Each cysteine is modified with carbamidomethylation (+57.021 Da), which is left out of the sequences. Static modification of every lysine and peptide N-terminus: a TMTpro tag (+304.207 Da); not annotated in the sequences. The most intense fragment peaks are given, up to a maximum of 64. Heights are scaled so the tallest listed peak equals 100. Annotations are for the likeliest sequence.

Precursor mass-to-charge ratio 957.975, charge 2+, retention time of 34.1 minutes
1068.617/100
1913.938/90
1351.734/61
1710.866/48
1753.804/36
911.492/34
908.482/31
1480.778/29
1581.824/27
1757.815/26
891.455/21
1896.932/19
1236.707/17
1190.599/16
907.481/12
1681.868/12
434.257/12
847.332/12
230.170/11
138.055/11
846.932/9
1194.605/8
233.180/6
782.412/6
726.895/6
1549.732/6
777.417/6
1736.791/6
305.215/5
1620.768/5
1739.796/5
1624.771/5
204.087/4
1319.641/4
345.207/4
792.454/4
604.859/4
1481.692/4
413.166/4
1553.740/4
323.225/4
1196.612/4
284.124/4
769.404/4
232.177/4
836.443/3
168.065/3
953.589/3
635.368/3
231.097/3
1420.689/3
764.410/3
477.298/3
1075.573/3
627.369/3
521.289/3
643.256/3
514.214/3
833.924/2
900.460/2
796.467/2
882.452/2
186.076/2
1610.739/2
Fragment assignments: [(847.332, "y8"), (1481.692, "y11"), (434.257, "b1"), (521.289, "b2"), (953.589, "b3"), (1068.617, "b4"), (1236.707, "b6"), (1351.734, "b7"), (1480.778, "b8"), (1581.824, "b9"), (1710.866, "b10"), (891.455, "b11²⁺"), (782.412, "b9-H2O²⁺"), (846.932, "b10-H2O²⁺"), (882.452, "b11-H2O²⁺"), (231.097, "internal ET"), (284.124, "internal DPA"), (413.166, "internal PADE"), (514.214, "internal PADET"), (635.368, "internal SKD"), (643.256, "internal PADETE"), (305.215, "whole tag")]
Suggested sequence: ESKDPADETEAD
ID confidence: 0.99
Modifications: only the fixed ones | Chemical formula: C67[13C]14H129N15[15N]4O33 | Calculated mass: 1913.9351 Da | Intensity explained: 47% | Bonds covered: 10 of 11 | Measured neutral mass: 1913.935 Da

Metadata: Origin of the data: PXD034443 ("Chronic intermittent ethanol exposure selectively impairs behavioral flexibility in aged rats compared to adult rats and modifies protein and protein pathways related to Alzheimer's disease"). Derived from Rattus norvegicus. Conditions of this sample: material: hippocampus; time: aged (70 weeks old at start); tmt mix: ethanol gavage and water gavage rats; fraction: 10. Enzymatic digestion was performed using trypsin. Acquisition was done on Q Exactive HF.